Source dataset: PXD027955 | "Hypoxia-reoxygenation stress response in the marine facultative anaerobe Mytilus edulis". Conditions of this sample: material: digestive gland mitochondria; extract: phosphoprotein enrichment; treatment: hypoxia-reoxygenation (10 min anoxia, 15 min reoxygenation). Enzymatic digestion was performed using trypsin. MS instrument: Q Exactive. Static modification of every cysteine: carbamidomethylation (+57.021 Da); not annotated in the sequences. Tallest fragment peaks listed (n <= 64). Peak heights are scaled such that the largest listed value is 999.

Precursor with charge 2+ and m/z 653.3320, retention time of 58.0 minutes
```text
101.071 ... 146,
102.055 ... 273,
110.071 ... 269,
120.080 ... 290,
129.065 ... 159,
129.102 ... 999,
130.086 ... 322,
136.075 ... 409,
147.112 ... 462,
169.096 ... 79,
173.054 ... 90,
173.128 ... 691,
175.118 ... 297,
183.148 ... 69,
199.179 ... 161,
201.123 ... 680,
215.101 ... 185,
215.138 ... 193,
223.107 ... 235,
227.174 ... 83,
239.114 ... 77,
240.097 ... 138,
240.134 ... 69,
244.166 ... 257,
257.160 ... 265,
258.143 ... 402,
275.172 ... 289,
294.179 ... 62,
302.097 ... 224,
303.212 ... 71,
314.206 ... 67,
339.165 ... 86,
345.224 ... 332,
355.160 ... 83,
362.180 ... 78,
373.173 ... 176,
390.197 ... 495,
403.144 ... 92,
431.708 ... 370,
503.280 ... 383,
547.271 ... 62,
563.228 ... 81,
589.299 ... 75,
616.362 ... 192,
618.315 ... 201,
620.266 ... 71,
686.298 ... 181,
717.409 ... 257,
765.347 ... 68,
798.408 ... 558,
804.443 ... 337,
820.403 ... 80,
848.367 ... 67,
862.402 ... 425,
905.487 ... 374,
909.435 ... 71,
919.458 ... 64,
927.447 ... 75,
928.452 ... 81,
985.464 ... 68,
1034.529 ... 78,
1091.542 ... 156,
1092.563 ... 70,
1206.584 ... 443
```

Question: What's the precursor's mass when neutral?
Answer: 1304.649 Da, from (m/z − 1.00728) × 2.

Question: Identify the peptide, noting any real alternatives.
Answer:
* VN(deam)GETSTIIDQK	secure, 99%

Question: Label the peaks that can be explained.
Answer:
immonium Q 101.07
immonium E 102.06
y1-H2O 129.10
y1-NH3 130.09
y1 147.11
b2 215.10
y2-H2O 257.16
y2-NH3 258.14
y2 275.17
int(N(deam)GE) 302.10
y3-NH3 373.17
y3 390.20
int(N(deam)GET) 403.14
y4 503.28
y5 616.36
y6 717.41
y7 804.44
y8 905.49
y9 1034.53
y10 1091.54
y11 1206.58

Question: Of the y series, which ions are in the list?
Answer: y1, y2, y3, y4, y5, y6, y7, y8, y9, y10 and y11.